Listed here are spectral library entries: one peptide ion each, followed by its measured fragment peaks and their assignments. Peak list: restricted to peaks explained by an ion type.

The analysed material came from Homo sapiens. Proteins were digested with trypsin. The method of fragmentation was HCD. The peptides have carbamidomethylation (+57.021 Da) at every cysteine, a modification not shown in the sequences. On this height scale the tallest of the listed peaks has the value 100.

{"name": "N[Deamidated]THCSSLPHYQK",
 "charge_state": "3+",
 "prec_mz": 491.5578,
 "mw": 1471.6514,
 "ions": [
  {"mass": 101.07, "y": 8, "label": "imm(Q)"},
  {"mass": 110.07, "y": 100, "label": "imm(H)"},
  {"mass": 129.10, "y": 89, "label": "y1-18"},
  {"mass": 130.09, "y": 29, "label": "y1-17"},
  {"mass": 133.04, "y": 8, "label": "imm(C(cam))"},
  {"mass": 136.08, "y": 27, "label": "imm(Y)"},
  {"mass": 147.11, "y": 37, "label": "y1"},
  {"mass": 189.09, "y": 6, "label": "a2"},
  {"mass": 207.12, "y": 6, "label": "int(PH-28)"},
  {"mass": 235.12, "y": 33, "label": "int(PH)"},
  {"mass": 239.11, "y": 14, "label": "int(TH)"},
  {"mass": 258.14, "y": 8, "label": "y2-17"},
  {"mass": 273.13, "y": 10, "label": "int(HY-28)"},
  {"mass": 275.17, "y": 6, "label": "y2"},
  {"mass": 292.13, "y": 8, "label": "int(YQ)"},
  {"mass": 298.10, "y": 8, "label": "int(HC)"},
  {"mass": 301.13, "y": 29, "label": "int(HY)"},
  {"mass": 336.68, "y": 35, "label": "y5^2"},
  {"mass": 354.14, "y": 9, "label": "b3"},
  {"mass": 398.18, "y": 7, "label": "int(PHY)"},
  {"mass": 419.53, "y": 10, "label": "y10^3"},
  {"mass": 438.23, "y": 22, "label": "y3"},
  {"mass": 453.21, "y": 6, "label": "y11^3"},
  {"mass": 514.17, "y": 7, "label": "b4"},
  {"mass": 518.22, "y": 6, "label": "b9^2"},
  {"mass": 526.24, "y": 6, "label": "int(PHYQ)"},
  {"mass": 575.29, "y": 18, "label": "y4"},
  {"mass": 670.22, "y": 17, "label": "b6-18"},
  {"mass": 672.35, "y": 42, "label": "y5"},
  {"mass": 688.23, "y": 14, "label": "b6"},
  {"mass": 801.32, "y": 6, "label": "b7"}
]}
Confidence: 99%

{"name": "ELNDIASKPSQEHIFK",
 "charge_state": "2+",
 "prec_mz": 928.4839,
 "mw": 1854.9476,
 "ions": [
  {"mass": 110.07, "y": 24, "label": "imm(H)"},
  {"mass": 120.08, "y": 8, "label": "imm(F)"},
  {"mass": 129.10, "y": 28, "label": "y1-18"},
  {"mass": 147.11, "y": 9, "label": "y1"},
  {"mass": 215.14, "y": 24, "label": "a2"},
  {"mass": 225.12, "y": 7, "label": "b2-18"},
  {"mass": 230.08, "y": 16, "label": "int(ND)"},
  {"mass": 294.18, "y": 27, "label": "y2"},
  {"mass": 339.17, "y": 25, "label": "b3-18"},
  {"mass": 343.16, "y": 22, "label": "int(LND)"},
  {"mass": 407.27, "y": 8, "label": "y3"},
  {"mass": 454.19, "y": 45, "label": "b4-18"},
  {"mass": 472.20, "y": 58, "label": "b4"},
  {"mass": 544.33, "y": 14, "label": "y4"},
  {"mass": 557.29, "y": 9, "label": "a5"},
  {"mass": 567.28, "y": 8, "label": "b5-18"},
  {"mass": 585.29, "y": 23, "label": "b5"},
  {"mass": 656.33, "y": 7, "label": "b6"},
  {"mass": 692.34, "y": 18, "label": "int(PSQEHI)"},
  {"mass": 692.88, "y": 16, "label": "y12^2"},
  {"mass": 725.35, "y": 36, "label": "b13^2"},
  {"mass": 726.34, "y": 8, "label": "b7-17"},
  {"mass": 743.36, "y": 7, "label": "b7"},
  {"mass": 807.41, "y": 25, "label": "y14^2"},
  {"mass": 855.43, "y": 8, "label": "b15^2"},
  {"mass": 919.48, "y": 47, "label": "p-18^2"},
  {"mass": 985.51, "y": 100, "label": "y8"},
  {"mass": 1113.61, "y": 20, "label": "y9"},
  {"mass": 1200.63, "y": 49, "label": "y10"},
  {"mass": 1271.67, "y": 56, "label": "y11"},
  {"mass": 1562.77, "y": 7, "label": "b14"}
]}
Confidence: 99%